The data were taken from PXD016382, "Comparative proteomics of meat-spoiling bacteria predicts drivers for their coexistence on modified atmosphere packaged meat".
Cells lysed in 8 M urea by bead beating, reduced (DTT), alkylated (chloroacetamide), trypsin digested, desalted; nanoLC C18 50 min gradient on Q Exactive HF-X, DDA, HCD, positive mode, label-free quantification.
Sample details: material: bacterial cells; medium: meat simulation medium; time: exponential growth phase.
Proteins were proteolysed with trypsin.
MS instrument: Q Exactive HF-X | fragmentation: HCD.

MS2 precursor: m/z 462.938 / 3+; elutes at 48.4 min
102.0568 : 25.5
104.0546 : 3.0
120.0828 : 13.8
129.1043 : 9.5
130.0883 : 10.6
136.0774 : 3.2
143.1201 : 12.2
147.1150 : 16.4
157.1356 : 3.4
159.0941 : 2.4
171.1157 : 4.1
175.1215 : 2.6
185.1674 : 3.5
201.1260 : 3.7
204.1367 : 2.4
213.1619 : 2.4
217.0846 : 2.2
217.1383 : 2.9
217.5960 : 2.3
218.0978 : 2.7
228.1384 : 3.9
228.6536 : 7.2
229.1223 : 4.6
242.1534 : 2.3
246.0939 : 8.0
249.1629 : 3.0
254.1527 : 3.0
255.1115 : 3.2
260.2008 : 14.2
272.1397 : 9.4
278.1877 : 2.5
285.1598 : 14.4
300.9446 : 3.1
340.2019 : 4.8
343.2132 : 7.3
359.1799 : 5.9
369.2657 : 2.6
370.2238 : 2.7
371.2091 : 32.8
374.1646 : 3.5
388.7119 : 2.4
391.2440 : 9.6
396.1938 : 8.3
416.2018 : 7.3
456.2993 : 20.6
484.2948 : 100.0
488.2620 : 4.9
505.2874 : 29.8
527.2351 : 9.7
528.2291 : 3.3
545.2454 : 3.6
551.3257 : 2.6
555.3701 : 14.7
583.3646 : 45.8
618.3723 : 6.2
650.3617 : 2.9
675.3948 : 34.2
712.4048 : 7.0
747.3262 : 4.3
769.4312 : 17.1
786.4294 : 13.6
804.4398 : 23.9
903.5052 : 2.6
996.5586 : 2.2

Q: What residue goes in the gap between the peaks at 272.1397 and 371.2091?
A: The spacing comes out at 99.0694. That corresponds to valine (V), residue mass 99.0684.

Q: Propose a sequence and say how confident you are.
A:
- DRVIVEGINMIK (99%)

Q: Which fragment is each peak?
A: 102.0568: E immonium | 104.0546: M immonium | 129.1043: y1-H2O | 130.0883: y1-NH3 | 143.1201: internal GI-CO | 147.1150: y1 | 171.1157: internal GI | 185.1674: internal VI-CO | 201.1260: internal VE-CO | 213.1619: internal VI | 218.0978: internal NM-CO | 228.1384: internal IN | 229.1223: internal VE | 246.0939: internal NM | 255.1115: b2-NH3 | 260.2008: y2 | 272.1397: b2 | 285.1598: internal GIN | 343.2132: a3 | 359.1799: internal INM | 369.2657: internal RVI | 371.2091: b3 | 391.2440: y3 | 416.2018: internal GINM | 456.2993: a4 | 484.2948: b4 | 488.2620: y4-NH3 | 505.2874: y4 | 555.3701: a5 | 583.3646: b5 | 618.3723: y5 | 675.3948: y6 | 712.4048: b6 | 769.4312: b7 | 786.4294: y7-H2O | 804.4398: y7 | 903.5052: y8 | 996.5586: b9

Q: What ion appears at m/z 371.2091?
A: mz=371.2091; ion=b3; description=the first 3 residues (DRV), charge 1+

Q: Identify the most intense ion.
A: The signal at m/z 484.2948 is annotated b4: the first 4 residues (DRVI), charge 1+.

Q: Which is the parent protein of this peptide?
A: Large ribosomal subunit protein uL24 (rplX, A0A1D2JVC5, Brochothrix thermosphacta), residues 31 to 42.

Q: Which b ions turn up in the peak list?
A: b2, b3, b4, b5, b6, b7 and b9.